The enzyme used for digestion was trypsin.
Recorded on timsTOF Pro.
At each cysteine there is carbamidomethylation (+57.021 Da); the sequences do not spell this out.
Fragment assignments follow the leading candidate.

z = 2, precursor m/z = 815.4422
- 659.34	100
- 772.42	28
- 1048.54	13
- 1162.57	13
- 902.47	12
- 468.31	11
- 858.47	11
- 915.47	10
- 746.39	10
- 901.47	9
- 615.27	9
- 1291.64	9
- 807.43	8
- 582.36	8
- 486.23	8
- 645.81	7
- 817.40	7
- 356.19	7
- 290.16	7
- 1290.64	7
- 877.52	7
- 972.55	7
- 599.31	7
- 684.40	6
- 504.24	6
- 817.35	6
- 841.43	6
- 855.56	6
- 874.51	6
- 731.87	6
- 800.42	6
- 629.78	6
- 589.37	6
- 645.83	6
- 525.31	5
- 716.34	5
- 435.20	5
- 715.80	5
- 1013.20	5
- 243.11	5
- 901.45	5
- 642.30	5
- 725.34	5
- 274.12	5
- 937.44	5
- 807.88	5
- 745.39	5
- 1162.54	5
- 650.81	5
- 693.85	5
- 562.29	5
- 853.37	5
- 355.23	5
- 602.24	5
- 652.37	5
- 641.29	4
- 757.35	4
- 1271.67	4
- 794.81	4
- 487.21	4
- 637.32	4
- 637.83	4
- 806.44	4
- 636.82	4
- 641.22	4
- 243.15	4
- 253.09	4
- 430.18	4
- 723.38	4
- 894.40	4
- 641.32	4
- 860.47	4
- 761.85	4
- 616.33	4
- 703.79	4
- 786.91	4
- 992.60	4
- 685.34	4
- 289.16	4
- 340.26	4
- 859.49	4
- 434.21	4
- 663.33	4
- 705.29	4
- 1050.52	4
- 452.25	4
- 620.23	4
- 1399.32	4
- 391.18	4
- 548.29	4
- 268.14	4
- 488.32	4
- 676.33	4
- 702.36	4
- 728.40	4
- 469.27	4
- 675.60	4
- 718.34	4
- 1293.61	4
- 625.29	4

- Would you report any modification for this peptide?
  No modifications to list.

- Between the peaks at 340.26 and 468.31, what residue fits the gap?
  A difference of 128.05 is observed; it matches glutamine (Q), residue mass 128.06.

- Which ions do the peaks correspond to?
  289.16	y2 +NR
562.29	y5 +TTA
659.34	y6 +P
772.42	y7 +I
901.47	y8 +E
1048.54	y9 +F
1162.57	y10 +N
1290.64	y11 +Q
645.83	y11(2+)
702.36	y12(2+) +I
340.26	b3 +III
468.31	b4 +Q
582.36	b5 +N
858.47	b7 +FE
636.82	y11-H2O(2+)
637.32	y11-NH3(2+)
693.85	y12-NH3(2+)
841.43	b7-NH3
806.44	prec-H2O(2+)
356.19	int(IQN)
469.27	int(IIQN)
504.24	int(NFEI)
1291.64	y11+i

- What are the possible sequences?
  IIIQNFEIPTTANR (99%)

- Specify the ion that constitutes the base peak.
  At m/z 659.34: y6, corresponding to the last 6 residues (PTTANR), charge 1+.